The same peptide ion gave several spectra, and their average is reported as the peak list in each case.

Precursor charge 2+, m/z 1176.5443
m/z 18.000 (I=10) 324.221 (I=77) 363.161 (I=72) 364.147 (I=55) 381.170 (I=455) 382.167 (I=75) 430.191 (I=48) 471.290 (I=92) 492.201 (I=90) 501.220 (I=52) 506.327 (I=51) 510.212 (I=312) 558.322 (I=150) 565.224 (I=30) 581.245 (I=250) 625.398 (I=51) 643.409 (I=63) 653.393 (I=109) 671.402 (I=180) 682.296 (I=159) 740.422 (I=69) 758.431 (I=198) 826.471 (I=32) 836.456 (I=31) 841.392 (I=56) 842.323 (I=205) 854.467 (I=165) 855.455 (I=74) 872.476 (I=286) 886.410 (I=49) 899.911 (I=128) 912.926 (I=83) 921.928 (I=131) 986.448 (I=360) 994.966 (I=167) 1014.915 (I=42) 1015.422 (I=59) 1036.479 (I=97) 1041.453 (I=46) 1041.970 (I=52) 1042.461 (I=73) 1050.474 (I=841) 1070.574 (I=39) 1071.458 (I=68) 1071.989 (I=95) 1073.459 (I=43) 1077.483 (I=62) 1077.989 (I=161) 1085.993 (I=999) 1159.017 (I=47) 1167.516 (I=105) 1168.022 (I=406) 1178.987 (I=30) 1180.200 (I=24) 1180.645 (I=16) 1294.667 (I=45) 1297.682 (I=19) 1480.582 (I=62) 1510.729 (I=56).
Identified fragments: y_3 381.170; y_4 510.212; y_5 581.245; y_6 682.296; y_7 842.323; y_13 1480.582; y_18 2+ 1014.915; y_19 2+ 1071.458; b_3 324.221; b_4 471.290; b_5 558.322; b_6 671.402; b_7 758.431; b_8 872.476; b_10 1070.574; b_12 1294.667; b_14 1510.729; b_16 2+ 886.410; b_17 2+ 921.928; b_18 2+ 986.448; b_19 2+ 1050.474; b_20 2+ 1085.993; y_3-H2O 363.161; y_3-NH3 364.147; y_4-H2O 492.201; b_6-H2O 653.393; b_7-H2O 740.422; b_8-H2O 854.467; b_8-NH3 855.455; b_17-H2O 2+ 912.926; b_19-NH3 2+ 1041.970; b_20-NH3 2+ 1077.483; a_6 643.409; parent-H2O 2+ 1167.516; parent-NH3 2+ 1168.022; internal TAEQ 430.191; y_3 13C 382.167; y_18 2+ 13C 1015.422; b_19-NH3 2+ 13C 1042.461
Candidate: PIIFSLSNPTSHSEC[Carbamidomethyl]TAEQAY 99%
Monoisotopic mass: 2351.0740 Da; Intensity explained: 85%; Source protein: NADP-dependent malic enzyme, chloroplastic (MOD1, P16243); Position in protein: 485-505; Taxon: Zea mays

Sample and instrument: Organism(s): Zea mays. The peptide ions were fragmented by CID.